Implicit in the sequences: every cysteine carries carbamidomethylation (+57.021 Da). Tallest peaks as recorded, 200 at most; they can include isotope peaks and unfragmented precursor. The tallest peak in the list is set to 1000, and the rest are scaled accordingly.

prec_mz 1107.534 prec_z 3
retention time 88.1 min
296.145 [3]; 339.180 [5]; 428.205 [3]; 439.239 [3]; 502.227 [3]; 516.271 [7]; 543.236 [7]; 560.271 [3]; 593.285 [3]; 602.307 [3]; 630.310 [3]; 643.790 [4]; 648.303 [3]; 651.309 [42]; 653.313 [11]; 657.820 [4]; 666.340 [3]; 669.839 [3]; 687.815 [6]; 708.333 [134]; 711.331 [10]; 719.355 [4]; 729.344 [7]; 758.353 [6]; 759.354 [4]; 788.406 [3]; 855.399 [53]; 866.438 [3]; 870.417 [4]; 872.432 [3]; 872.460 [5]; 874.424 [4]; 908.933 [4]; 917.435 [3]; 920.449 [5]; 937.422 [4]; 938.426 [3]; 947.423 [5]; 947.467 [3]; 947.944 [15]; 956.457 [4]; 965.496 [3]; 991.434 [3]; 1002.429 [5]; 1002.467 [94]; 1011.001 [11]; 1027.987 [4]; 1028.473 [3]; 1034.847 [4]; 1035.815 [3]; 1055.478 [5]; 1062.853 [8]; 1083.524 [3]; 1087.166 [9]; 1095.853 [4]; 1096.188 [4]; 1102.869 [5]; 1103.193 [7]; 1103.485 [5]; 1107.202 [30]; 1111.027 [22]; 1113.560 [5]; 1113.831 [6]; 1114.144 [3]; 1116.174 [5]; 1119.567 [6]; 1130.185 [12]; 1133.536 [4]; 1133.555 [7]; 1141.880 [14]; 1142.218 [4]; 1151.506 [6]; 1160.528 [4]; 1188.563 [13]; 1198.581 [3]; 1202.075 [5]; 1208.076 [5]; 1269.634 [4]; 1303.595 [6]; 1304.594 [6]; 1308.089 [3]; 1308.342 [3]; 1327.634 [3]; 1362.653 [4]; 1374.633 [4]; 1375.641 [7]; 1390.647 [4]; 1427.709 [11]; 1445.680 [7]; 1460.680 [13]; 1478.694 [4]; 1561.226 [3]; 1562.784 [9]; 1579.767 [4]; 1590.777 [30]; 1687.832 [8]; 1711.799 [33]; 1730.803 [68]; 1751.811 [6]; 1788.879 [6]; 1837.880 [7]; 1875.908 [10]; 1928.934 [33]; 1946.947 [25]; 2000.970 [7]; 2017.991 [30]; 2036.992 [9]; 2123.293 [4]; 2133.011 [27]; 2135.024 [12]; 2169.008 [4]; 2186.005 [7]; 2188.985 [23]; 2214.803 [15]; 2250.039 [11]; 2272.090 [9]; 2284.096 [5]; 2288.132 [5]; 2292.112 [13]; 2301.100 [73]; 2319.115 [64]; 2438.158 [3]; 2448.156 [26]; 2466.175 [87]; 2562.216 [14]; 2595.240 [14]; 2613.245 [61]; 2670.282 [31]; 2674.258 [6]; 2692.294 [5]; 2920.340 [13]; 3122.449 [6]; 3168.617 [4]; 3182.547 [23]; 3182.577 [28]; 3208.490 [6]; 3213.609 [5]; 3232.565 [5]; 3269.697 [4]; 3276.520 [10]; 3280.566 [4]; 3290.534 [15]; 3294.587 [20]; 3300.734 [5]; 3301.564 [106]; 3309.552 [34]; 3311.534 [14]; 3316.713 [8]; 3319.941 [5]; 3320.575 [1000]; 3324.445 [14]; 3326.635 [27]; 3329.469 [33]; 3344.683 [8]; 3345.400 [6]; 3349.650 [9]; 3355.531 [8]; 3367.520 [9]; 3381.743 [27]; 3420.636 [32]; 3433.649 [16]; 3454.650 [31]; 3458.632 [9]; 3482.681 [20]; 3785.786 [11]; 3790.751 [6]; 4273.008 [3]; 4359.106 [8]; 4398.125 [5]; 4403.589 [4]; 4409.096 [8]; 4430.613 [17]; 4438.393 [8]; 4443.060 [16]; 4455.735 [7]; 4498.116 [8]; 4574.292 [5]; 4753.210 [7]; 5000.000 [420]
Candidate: ISSLDNELFLHSAYPTSAADSVFFGPDTYR
Conf.: 0.90
PTMs: none
Share of listed intensity explained: 56%
Bonds covered: 19 of 29
Fragment annotation: 3320.575 -> precursor, 708.333 -> y6, 1002.467 -> y8, 2466.175 -> b23, 2301.100 -> b22-H2O, 1730.803 -> y16, 2319.115 -> b22, 2613.245 -> b24, 855.399 -> y7, 651.309 -> y5, 1928.934 -> b18-H2O, 2670.282 -> b25, 1590.777 -> b14, 2017.991 -> b19, 2133.011 -> b20, 2448.156 -> b23-H2O, 1946.947 -> b18, 2188.985 -> y20, 2595.240 -> b24-H2O, 2562.216 -> y23, 1188.563 -> y10, 1460.680 -> y26 2+, 2920.340 -> y26, 1427.709 -> b13, 1875.908 -> b17, 1562.784 -> a14, 1687.832 -> b15, 516.271 -> b5, 1445.680 -> y13, 543.236 -> internal PTSAAD, 2000.970 -> b19-NH3, 1375.641 -> b26-NH3 2+, 1788.879 -> b16, 2674.258 -> y24-NH3, 1303.595 -> y11, 1304.594 -> y11 13C, 687.815 -> y12 2+, 1269.634 -> b11, 643.790 -> y11-NH3 2+, 1374.633 -> y12, 872.432 -> b8, 428.205 -> y7 2+, 630.310 -> b6, 669.839 -> b12-H2O 2+, 1083.524 -> y9-H2O

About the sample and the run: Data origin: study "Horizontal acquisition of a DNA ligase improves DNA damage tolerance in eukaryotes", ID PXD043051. Source species: Adineta vaga. Sample details: material: whole animal soluble protein extract. Protease used: trypsin. The instrument in this experiment was timsTOF Pro.